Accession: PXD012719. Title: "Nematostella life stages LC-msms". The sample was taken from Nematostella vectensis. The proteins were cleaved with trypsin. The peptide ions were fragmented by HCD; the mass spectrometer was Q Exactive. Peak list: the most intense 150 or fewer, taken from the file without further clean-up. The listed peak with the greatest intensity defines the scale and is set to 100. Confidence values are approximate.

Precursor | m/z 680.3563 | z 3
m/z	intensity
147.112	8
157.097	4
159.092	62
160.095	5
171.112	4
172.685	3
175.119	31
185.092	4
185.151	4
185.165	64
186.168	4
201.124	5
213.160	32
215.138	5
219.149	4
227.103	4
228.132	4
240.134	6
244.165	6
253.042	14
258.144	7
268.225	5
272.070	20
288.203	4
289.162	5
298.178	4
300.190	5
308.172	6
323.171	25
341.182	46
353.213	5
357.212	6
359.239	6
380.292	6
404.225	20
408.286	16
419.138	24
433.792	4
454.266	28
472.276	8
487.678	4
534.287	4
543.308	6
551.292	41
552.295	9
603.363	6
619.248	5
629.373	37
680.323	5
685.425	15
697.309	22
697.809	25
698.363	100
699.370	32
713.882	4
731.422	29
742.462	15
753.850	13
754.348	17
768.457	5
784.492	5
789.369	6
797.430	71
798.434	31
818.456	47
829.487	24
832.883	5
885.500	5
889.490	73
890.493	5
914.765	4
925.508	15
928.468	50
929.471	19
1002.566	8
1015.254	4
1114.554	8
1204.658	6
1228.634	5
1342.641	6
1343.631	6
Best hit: VISAVNLNNWMVFFTQR
Reliability: 0.99
Modified residues: none
Monoisotopic mass: 2038.0459 Da
Precursor mass error: +0.6 ppm
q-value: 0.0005
Order taken from the database: V1-I2, A4-L7, T15-Q16
Matched peaks:
159.09	Imm-W
160.10	Imm-W 13C
171.11	internal-AV
175.12	y1
185.17	a2
186.17	a2 13C
201.12	internal-IS
213.16	b2
228.13	internal-NL
240.13	internal-SAV-H2O
258.14	internal-SAV
300.19	b3
353.21	b4-H2O
404.23	y3
551.29	y4
552.30	y4 13C
698.36	y5
699.37	y5 13C
797.43	y6
798.43	y6 13C
925.51	b9
928.47	y7
929.47	y7 13C
1114.55	y8
1342.64	y10